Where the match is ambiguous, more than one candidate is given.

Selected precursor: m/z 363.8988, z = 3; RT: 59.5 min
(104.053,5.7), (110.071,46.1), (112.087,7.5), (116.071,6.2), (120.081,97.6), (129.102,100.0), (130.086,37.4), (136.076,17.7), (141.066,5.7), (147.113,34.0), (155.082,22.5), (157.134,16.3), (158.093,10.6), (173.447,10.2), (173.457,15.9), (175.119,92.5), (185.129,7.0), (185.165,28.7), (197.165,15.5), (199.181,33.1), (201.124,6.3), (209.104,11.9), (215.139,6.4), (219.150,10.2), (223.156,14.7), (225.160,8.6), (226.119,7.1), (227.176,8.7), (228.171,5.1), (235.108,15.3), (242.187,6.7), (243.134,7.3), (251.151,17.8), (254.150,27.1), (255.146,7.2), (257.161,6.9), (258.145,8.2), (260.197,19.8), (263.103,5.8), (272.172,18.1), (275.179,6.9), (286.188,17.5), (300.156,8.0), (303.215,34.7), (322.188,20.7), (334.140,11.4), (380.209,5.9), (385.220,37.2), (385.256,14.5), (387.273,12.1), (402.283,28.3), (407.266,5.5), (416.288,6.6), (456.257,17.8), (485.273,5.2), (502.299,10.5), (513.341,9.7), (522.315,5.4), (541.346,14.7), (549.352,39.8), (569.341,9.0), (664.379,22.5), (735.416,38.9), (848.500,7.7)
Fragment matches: 175.119 y1 +R, 303.215 y2 +K, 402.283 y3 +V, 549.352 y4 +F, 275.179 y4(2+), 664.379 y5 +D, 735.416 y6 +A, 848.500 y7 +L, 242.187 b2 +KL, 158.093 y1-NH3, 286.188 y2-NH3, 385.256 y3-NH3, 225.160 b2-NH3, 300.156 int(LAD), 334.140 int(ADF), 112.087 Imm-R-NH3, 120.081 Imm-F
Peptide call: KLLADFVKR
Confidence: almost certain, 99%
Chemical formula: C51H88N14O12
Bonds covered: 7 of 8
Order taken from the database: K1-L2

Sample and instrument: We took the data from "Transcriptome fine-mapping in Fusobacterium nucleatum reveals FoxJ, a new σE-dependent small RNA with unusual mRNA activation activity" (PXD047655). Source organism: Fusobacterium nucleatum subsp. nucleatum ATCC 23726. Recorded for this sample: strain: ATCC 23726; material: cells; genome: NZ_CP028109.1. Digestion enzyme: trypsin. The mass spectrometer used was Orbitrap Fusion, with HCD as the fragmentation method.